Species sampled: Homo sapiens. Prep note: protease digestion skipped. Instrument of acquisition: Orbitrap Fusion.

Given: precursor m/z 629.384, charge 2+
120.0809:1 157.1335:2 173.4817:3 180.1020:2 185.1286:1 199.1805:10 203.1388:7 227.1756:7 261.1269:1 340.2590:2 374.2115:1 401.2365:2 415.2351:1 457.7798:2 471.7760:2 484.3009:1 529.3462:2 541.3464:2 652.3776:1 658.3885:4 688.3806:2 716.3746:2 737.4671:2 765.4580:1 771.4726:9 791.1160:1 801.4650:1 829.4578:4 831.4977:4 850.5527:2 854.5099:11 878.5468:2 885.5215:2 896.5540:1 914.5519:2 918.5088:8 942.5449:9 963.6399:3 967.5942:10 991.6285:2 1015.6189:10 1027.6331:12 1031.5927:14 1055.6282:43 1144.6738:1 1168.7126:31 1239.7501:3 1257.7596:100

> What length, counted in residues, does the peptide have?
11 amino acid residues.

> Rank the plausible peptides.
LLLM(ox)IERGILA (prob. 99%)

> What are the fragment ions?
y2-H2O = 185.1286; a2 = 199.1805; y2 = 203.1388; b2 = 227.1756; LM(ox) internal = 261.1269; b3 = 340.2590; LLM(ox) internal = 374.2115; b8 2+ = 471.7760; y5 = 529.3462; y6 = 658.3885; y7 = 771.4726; y8-CH4SO = 854.5099; b8-CH4SO = 878.5468; b7 = 885.5215; a8 = 914.5519; y8 = 918.5088; b8 = 942.5449; y9-CH4SO = 967.5942; b9-CH4SO = 991.6285; a9 = 1027.6331; y9 = 1031.5927; b9 = 1055.6282; y10 = 1144.6738; b10 = 1168.7126; parent = 1257.7596

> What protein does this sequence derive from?
Carbohydrate sulfotransferase 14 (CHST14, Q8NCH0), residues 56 to 66.

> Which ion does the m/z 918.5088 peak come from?
m/z 918.5088 is y8: the last 8 residues (MIERGILA), charge 1+.

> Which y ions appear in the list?
y2, y5, y6, y7, y8, y9 and y10.